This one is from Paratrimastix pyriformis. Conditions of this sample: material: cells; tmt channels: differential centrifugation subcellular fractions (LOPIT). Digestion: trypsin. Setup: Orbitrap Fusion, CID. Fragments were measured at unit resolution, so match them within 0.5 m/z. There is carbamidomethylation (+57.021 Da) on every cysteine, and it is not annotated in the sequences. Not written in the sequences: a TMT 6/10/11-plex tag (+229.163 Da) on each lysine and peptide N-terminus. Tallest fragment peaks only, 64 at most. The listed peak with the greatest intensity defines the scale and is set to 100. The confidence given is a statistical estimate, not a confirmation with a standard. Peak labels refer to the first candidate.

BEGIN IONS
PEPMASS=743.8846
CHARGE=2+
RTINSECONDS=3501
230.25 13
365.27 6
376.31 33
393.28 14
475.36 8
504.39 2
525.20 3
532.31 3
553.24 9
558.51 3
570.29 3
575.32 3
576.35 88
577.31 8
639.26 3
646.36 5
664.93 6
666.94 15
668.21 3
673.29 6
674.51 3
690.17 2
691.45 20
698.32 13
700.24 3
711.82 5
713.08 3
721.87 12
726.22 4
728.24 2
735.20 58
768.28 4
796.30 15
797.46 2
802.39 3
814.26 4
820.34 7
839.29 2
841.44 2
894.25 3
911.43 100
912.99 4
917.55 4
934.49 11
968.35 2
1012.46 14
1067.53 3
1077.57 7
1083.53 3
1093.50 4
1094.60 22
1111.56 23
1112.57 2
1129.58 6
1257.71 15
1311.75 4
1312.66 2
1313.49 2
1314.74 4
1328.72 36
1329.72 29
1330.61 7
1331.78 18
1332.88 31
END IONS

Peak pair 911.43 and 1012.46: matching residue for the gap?
Peak-to-peak difference 101.03; matches threonine (T), residue mass 101.05.

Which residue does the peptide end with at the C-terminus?
Lysine (K).

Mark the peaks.
376.31: y1 +K; 475.36: y2 +V; 576.35: y3 +T; 691.45: y4 +D; 934.49: y6 +NE; 1094.60: y7 +C; 393.28: b1 +Y; 553.24: b2 +C; 796.30: b4 +NE; 911.43: b5 +D; 1012.46: b6 +T; 1111.56: b7 +V; 802.39: y5-H2O; 917.55: y6-NH3; 1077.57: y7-NH3; 1093.50: b7-H2O; 365.27: a1; 525.20: a2; 639.26: a3; 1083.53: a7; 735.20: p-H2O++; 577.31: y3 isotope; 797.46: b4 isotope; 1112.57: b7 isotope

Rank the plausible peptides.
YCNEDTVK
Confidence: 0.99
Could also be: none

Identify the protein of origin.
Ras-related protein RABC1 (PAPYR_8678, A0ABQ8UFP7), residues 523 to 530.

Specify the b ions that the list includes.
b1, b2, b4, b5, b6 and b7.

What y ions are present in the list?
y1, y2, y3, y4, y6 and y7.

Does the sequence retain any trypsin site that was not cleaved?
It has none.